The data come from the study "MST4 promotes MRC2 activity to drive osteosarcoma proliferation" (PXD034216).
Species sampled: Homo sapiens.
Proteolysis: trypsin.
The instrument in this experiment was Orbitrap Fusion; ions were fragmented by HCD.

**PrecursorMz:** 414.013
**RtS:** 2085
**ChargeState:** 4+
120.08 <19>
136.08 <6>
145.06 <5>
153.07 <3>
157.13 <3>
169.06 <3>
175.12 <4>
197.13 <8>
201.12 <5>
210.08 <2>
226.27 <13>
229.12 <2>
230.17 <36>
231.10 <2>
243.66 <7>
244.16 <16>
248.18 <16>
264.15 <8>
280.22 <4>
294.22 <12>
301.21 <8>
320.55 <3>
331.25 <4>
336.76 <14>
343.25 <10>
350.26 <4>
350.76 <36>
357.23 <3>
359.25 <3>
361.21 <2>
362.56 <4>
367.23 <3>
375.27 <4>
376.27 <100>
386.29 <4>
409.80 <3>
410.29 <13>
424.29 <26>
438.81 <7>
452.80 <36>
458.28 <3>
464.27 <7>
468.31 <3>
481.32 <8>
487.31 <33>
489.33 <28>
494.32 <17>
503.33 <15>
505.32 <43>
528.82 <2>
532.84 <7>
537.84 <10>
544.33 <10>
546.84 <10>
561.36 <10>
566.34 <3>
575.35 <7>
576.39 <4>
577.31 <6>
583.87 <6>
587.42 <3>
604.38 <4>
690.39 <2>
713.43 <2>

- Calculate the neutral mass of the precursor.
  Take the m/z, subtract 1.00728, multiply what remains by 4, and you get 1652.023 Da.

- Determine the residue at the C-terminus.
  Residue: lysine (K).

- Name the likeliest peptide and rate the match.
  [+229.1629]-K[+229.1629]LFGTSGQK[+229.1629]
Reliability: 0.99

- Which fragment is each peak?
  120.08: immonium F | 145.06: internal SG | 230.17: intact tag | 244.16: y2-17^2+ | 294.22: b1^2+ | 350.76: b2^2+ | 359.25: y1-17 | 376.27: y1 | 424.29: b3^2+ | 452.80: b4^2+ | 487.31: y2-17 | 494.32: b5-18^2+ | 503.33: b5^2+ | 537.84: b6-18^2+ | 544.33: y3-17 | 546.84: b6^2+ | 561.36: y3 | 575.35: b7^2+

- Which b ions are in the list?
  b1, b2, b3, b4, b5, b6 and b7.

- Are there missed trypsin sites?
  Missed after K1; count 1.

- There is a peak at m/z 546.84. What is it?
  m/z 546.84 represents b6^2+, namely the first 6 residues (KLFGTS), charge 2+.